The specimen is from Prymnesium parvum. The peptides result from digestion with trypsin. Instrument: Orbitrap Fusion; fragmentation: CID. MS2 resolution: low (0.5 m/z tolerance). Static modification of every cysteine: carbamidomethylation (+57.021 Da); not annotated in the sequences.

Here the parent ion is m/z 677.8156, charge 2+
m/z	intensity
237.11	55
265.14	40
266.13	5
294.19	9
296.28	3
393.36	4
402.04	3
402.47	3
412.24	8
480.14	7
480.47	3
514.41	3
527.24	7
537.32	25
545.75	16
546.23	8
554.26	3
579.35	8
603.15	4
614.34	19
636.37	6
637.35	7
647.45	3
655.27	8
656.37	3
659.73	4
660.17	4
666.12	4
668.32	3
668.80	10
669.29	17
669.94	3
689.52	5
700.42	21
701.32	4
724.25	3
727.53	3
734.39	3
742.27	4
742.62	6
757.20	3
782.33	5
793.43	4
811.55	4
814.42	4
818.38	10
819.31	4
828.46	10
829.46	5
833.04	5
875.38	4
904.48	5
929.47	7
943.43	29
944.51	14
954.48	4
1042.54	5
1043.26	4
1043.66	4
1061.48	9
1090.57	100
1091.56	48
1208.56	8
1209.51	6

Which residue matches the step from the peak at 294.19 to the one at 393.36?
The spacing of 99.17 matches valine (V), whose residue mass is 99.07.

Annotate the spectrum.
a2 237.11
b2 265.14
y2 294.19
y3 393.36
b3 412.24
b4 527.24
y5 537.32
y9++ 545.75
b5-H2O 637.35
b5 655.27
b5 isotope 656.37
parent-H2O++ 668.80
y6 700.42
y6 isotope 701.32
b6 818.38
b6 isotope 819.31
y7 828.46
y7 isotope 829.46
b7 875.38
y8 943.43
y8 isotope 944.51
b9 1061.48
y9 1090.57
y9 isotope 1091.56
b10 1208.56
b10 isotope 1209.51

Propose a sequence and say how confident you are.
TYFDQYGSVFK (0.99)

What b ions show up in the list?
b2, b3, b4, b5, b6, b7, b9 and b10.